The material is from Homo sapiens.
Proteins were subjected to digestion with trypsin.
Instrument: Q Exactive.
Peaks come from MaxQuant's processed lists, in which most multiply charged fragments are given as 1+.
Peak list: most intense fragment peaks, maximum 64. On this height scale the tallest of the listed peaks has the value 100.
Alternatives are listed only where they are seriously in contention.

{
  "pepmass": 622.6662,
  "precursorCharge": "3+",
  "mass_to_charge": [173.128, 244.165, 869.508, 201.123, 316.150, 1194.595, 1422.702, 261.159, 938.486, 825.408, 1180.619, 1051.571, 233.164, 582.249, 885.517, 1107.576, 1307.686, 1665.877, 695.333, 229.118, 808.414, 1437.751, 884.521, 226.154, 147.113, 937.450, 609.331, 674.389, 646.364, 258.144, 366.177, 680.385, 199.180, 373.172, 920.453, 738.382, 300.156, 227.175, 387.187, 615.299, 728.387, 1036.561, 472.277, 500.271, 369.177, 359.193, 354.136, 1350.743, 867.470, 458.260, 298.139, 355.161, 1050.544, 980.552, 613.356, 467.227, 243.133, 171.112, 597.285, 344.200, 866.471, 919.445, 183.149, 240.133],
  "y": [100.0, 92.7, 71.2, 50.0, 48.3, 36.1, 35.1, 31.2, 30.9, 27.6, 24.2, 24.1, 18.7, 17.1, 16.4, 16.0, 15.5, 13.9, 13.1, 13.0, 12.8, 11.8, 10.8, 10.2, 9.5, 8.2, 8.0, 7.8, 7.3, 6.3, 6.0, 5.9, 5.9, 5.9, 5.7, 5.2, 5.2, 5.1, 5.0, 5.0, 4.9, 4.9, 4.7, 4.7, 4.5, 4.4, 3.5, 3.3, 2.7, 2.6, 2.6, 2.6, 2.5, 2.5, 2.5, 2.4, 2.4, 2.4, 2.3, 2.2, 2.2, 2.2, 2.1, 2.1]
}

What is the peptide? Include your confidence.
SLDLSGLELLSEHLDPK
Match probability: 99%
Lower-ranked matches: none

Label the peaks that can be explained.
173.128  a2+
244.165  y2+
201.123  b2+
316.150  b3+
938.486  y8+
825.408  y7+
1180.619  y10+
1051.571  y9+
1665.877  y15+
229.118  LD internal
1437.751  y13+
226.154  y2-H2O+
147.113  y1+
609.331  y5+
258.144  LSG internal
366.177  HLD internal
199.180  LL-CO internal
373.172  DLSG internal
738.382  y6+
300.156  GLE internal
227.175  LL internal
387.187  SGLE internal
472.277  y4+
359.193  y3+
1350.743  y12+
298.139  b3-H2O+
467.227  LSEH internal
243.133  LE internal
171.112  GL internal
240.133  LSG-H2O internal

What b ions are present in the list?
b2 and b3.

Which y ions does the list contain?
y1, y2, y3, y4, y5, y6, y7, y8, y9, y10, y12, y13 and y15.

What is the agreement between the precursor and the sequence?
Calculation gives m/z 622.6667, hence an error of -0.8 ppm.

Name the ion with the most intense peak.
The identity of the m/z 173.128 peak is a2+: the first 2 residues (SL), charge 1+, minus CO.